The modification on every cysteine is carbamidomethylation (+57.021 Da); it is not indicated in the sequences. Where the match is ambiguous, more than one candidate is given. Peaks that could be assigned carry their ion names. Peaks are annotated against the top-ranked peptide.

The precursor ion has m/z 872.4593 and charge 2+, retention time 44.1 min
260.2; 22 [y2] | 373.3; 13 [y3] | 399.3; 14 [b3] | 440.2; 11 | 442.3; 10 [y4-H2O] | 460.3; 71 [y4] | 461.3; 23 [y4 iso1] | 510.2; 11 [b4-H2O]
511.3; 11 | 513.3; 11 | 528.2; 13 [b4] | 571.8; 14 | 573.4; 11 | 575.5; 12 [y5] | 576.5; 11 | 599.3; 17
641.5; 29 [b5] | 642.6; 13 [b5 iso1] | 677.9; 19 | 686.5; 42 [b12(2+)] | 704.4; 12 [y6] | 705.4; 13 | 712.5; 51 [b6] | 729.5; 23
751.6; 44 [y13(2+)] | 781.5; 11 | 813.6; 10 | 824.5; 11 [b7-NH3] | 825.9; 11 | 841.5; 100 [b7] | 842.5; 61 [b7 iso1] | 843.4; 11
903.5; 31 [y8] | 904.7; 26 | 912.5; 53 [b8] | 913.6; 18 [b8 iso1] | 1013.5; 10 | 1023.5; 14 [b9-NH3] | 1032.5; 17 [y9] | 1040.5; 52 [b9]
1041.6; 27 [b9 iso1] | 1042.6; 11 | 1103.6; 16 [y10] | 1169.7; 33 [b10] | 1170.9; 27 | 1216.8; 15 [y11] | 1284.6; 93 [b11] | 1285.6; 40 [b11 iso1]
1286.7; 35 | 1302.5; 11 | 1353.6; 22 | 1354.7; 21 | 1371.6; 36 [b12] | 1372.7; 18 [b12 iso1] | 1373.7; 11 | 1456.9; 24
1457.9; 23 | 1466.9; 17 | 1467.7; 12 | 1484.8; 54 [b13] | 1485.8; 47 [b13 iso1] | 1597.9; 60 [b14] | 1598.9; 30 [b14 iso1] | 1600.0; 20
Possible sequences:
- IERELAEAQEDSILK | 0.99
Monoisotopic mass: 1742.9050 Da; Error: -0.6 ppm; Cleavages seen: 13 of 14; From protein: ATP synthase F(0) complex subunit e, mitochondrial (ATP5ME, Q9MYT8); Residues: 57-71; Protein's organism: Sus scrofa; Measured neutral mass: 1742.904 Da; Residues whose order the peaks leave open: I1-E2

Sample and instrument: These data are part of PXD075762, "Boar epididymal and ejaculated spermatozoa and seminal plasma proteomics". Sample from Sus scrofa domesticus. Experimental condition: strain: Pietrain; material: epididymal spermatozoa; health: mature fertile; fraction: gel band 18; extract: SDS extraction, SDS-PAGE in-gel tryptic digest. For digestion, trypsin was used. Instrument and fragmentation method: LTQ Orbitrap Velos, CID. Expect fragment mass errors of up to 0.5 m/z.